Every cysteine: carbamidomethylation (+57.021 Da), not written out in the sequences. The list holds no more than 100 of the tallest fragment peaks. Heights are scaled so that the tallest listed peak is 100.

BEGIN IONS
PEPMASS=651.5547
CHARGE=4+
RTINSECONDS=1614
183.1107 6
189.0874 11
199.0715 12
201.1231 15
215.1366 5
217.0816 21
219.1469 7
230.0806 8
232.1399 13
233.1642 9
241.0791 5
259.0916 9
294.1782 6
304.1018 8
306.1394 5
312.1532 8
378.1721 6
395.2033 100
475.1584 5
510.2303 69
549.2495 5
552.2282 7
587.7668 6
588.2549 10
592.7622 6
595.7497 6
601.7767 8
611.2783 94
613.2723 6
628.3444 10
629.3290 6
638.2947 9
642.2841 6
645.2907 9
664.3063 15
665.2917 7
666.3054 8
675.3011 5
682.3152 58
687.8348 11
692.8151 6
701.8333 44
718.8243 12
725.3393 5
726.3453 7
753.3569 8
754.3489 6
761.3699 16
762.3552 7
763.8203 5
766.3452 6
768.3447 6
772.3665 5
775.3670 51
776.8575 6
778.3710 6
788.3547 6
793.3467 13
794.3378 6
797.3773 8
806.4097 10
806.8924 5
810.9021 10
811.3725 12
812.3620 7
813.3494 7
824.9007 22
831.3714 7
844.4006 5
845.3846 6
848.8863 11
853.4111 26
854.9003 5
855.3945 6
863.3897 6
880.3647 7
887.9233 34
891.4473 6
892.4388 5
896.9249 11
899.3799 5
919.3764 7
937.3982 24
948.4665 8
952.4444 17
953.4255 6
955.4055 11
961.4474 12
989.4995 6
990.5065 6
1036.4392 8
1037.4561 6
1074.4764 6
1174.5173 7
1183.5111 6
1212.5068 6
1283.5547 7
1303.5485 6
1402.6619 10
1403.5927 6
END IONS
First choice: LSEEEIAQHHEVFVGSEATDYGR (firm)
Formula: C112H167N31O41
Theoretical neutral mass: 2602.1936 Da
Precursor error: -1.5 ppm
Matched intensity: 62%
Bonds covered: 13 of 22
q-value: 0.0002
Stretches of unproven order: L1-S2, I6-A7, Q8-V12, G22-R23
Fragment matches: 183.1107: b2-H2O, 189.0874: internal-SE-CO, 199.0715: internal-SE-H2O, 201.1231: b2, 217.0816: internal-SE, 232.1399: y2, 259.0916: internal-EE, 306.1394: y5++, 312.1532: b3-H2O, 395.2033: y3, 510.2303: y4, 588.2549: b5, 592.7622: y11-NH3++, 611.2783: y5, 664.3063: y6-H2O, 665.2917: y6-NH3, 682.3152: y6, 701.8333: b12++, 772.3665: b7, 775.3670: b13++, 793.3467: y7-H2O, 794.3378: y7-NH3, 824.9007: b14++, 844.4006: b15-H2O++, 853.4111: b15++, 887.9233: b16-H2O++, 896.9249: b16++, 937.3982: y9-H2O, 952.4444: b17-H2O++, 955.4055: y9, 961.4474: b17++, 1037.4561: y10-NH3, 1402.6619: b12

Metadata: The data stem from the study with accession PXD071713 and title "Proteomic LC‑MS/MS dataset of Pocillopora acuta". Sample organism: Pocillopora acuta. The sample: material: whole larvae (pool of 10); time: stage 4 settler. Digest: trypsin. MS/MS on Q Exactive HF, fragmentation by HCD.